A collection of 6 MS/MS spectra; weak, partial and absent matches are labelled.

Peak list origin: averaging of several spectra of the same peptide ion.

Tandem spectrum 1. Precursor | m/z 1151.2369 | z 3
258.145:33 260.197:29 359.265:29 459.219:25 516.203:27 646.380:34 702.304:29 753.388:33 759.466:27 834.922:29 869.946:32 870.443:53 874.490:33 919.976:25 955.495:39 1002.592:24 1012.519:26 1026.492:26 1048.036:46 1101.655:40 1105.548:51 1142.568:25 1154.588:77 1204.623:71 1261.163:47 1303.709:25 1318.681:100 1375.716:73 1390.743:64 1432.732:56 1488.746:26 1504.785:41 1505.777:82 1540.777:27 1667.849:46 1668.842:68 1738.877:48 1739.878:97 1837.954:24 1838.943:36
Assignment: SVAN[Deamidated]SQDIDLVVDANAVAYN[Deamidated]SSDVKDITADVLK
Reliability: probable
Calculated mass: 3450.6890 Da
Source protein: Chaperone protein Skp (skp, P0AEU7)
Residues: 126-158
Taxon: Escherichia coli
Stretches of unproven order: S1-A3, N4-Q6, D7-I8, S22-D23, T28-D30, L32-K33
Peak identities:
260.197	y2
359.265	y3
646.380	y6
759.466	y7
874.490	y8
1002.592	y9
1101.655	y10
1303.709	y12
1390.743	y13
1505.777	y14
753.388	y14++
1668.842	y15
834.922	y15++
1739.878	y16
870.443	y16++
1838.943	y17
919.976	y17++
955.495	y18++
1012.519	y19++
1048.036	y20++
1105.548	y21++
1204.623	y23++
1261.163	y24++
1318.681	y25++
1432.732	y27++
258.145	b3
1488.746	y14-NH3

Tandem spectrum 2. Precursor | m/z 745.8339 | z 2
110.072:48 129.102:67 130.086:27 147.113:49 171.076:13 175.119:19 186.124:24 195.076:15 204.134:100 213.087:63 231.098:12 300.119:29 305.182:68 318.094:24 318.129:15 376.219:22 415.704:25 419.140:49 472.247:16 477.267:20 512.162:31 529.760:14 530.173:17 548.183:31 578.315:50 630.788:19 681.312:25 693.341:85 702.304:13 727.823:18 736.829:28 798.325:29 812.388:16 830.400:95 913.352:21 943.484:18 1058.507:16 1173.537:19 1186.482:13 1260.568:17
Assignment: [Acetyl]-STSDDIHN[Deamidated]TTATGK
Reliability: secure
Calculated mass: 1489.6532 Da
Source protein: Catalase-peroxidase (katG, P13029)
Residues: 2-15
Taxon: Escherichia coli
Stretches of unproven order: none
Peak identities:
147.113	y1
204.134	y2
305.182	y3
376.219	y4
477.267	y5
578.315	y6
693.341	y7
830.400	y8
415.704	y8++
943.484	y9
472.247	y9++
1058.507	y10
529.760	y10++
1173.537	y11
1260.568	y12
630.788	y12++
681.312	y13++
231.098	b2
318.129	b3
548.183	b5
798.325	b7
913.352	b8
1186.482	b11
129.102	y1-H2O
130.086	y1-NH3
186.124	y2-H2O
812.388	y8-H2O
213.087	b2-H2O
300.119	b3-H2O
530.173	b5-H2O
736.829	precursor-H2O++
318.094	int SDD
419.140	int TSDD
110.072	H immonium

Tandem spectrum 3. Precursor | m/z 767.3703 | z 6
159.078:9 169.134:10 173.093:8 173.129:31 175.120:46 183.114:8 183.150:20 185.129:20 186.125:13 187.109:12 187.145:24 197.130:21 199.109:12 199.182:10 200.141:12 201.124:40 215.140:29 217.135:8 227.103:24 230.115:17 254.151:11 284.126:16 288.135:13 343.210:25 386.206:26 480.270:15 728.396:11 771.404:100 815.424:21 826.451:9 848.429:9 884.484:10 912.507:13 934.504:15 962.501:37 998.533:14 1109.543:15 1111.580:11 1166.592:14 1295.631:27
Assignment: TIDRIESFFGELGFTVATGPEIEDDYHN[Deamidated]FDALNIPGHHPAR
Reliability: favoured
Alternatives: TIDRIESFFGELGFTVATGPEIEDDYHNFDALN[Deamidated]IPGHHPAR, outside chance
The site of the modification is ambiguous.
Source protein: Phenylalanine--tRNA ligase alpha subunit (pheS, P08312)
Residues: 112-152
Taxon: Escherichia coli
Peak identities, taking the likeliest candidate:
175.120	y1
343.210	y3
480.270	y4
771.404	y7
386.206	y7++
884.484	y8
998.533	y9
215.140	b2
728.396	b6
815.424	b7
962.501	b8
1166.592	b10
1295.631	b11
197.130	b2-H2O
848.429	b15-H2O++
187.145	a2
934.504	a8
159.078	int TG
173.093	int AT
173.129	int TV-CO
183.114	int TV-H2O
185.129	int AL
199.109	int PE-CO
201.124	int TV
227.103	int PE
230.115	int ATG
284.126	int GPE

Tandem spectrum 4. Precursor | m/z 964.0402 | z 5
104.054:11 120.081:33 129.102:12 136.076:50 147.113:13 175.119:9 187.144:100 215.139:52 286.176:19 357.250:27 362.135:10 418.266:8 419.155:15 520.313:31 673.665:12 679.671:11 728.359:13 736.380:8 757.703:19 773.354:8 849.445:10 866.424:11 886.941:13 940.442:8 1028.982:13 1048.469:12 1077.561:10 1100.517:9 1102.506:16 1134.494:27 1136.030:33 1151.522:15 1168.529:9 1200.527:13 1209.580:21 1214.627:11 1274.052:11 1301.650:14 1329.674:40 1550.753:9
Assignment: TLAAQFNRPGHDIVDHYTYAFMGDGC[Carbamidomethyl]M[Oxidation]MEGISHEVC[Carbamidomethyl]SLAGTLK
Reliability: favoured
Alternatives: TLAAQFNRPGHDIVDHYTYAFMGDGC[Carbamidomethyl]MM[Oxidation]EGISHEVC[Carbamidomethyl]SLAGTLK, outside chance
The site of the modification is ambiguous.
Source protein: Transketolase 1 (tktA, P27302)
Residues: 132-174
Taxon: Escherichia coli
Peak identities, taking the likeliest candidate:
147.113	y1
418.266	y4
849.445	y8
1077.561	y10
1214.627	y11
1301.650	y12
736.380	y14++
866.424	y16++
1048.469	y19++
1134.494	y21++
215.139	b2
286.176	b3
886.941	b16++
679.671	b18+++
1100.517	b19++
757.703	b20+++
1209.580	b21++
129.102	y1-H2O
1102.506	y21-CH4SO++
187.144	a2
104.054	M immonium
120.081	F immonium
136.076	Y immonium

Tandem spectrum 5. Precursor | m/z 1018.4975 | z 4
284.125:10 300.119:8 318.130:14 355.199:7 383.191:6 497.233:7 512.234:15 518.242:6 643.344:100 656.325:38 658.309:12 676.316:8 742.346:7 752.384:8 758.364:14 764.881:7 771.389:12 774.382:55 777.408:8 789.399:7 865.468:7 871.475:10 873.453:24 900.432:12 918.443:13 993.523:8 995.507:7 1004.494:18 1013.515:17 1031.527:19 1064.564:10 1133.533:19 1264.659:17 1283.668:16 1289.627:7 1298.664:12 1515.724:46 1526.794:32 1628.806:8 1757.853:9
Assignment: TTDVTGTIELPEGVEM[Oxidation]VM[Oxidation]PGDNIKMVVTLIHPIAMDDG
Reliability: outside chance
Alternatives: TTDVTGTIELPEGVEM[Oxidation]VMPGDNIKM[Oxidation]VVTLIHPIAMDDG, outside chance; TTDVTGTIELPEGVEMVM[Oxidation]PGDNIKM[Oxidation]VVTLIHPIAMDDG, outside chance; TTDVTGTIELPEGVEM[Oxidation]VMPGDNIKMVVTLIHPIAM[Oxidation]DDG, outside chance
The site of the modification is ambiguous.
Peak identities, taking the likeliest candidate:
318.130	b3
518.242	b5
676.316	b7
789.399	b8
918.443	b9
1031.527	b10
300.119	b3-H2O
658.309	b7-H2O
771.389	b8-H2O
900.432	b9-H2O
1013.515	b10-H2O
284.125	int PEG
383.191	int PEGV
497.233	int PGDNI
512.234	int PEGVE

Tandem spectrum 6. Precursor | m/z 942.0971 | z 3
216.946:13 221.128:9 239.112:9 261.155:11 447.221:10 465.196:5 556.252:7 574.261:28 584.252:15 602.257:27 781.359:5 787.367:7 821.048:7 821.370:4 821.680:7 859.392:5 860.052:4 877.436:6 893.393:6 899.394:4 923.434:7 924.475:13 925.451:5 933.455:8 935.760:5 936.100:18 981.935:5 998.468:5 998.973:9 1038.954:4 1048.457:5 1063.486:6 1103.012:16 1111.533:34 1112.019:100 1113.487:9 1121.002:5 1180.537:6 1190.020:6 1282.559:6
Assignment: TFDTHPEGLN[Deamidated]QAEVESAREQHGENK
Reliability: probable
Calculated mass: 2823.2696 Da
Source protein: Magnesium-transporting ATPase, P-type 1 (mgtA, P0ABB8)
Residues: 56-80
Taxon: Escherichia coli
Stretches of unproven order: T1-F2, G8-L9, Q11-Q20, G22-E23, N24-K25
Peak identities:
261.155	y2
447.221	y4
998.973	y18++
1063.486	y19++
1112.019	y20++
1180.537	y21++
821.048	y22+++
859.392	y23+++
465.196	b4
602.257	b5
998.468	b9
1113.487	b10
1121.002	b20++
1282.559	b23++
1103.012	y20-H2O++
584.252	b5-H2O
1048.457	b19-NH3++
221.128	a2
574.261	a5
936.100	precursor-H2O+++
239.112	int TH
821.370	y22+++ isotope

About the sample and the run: Species of origin: Escherichia coli. Fragment ions were generated by HCD.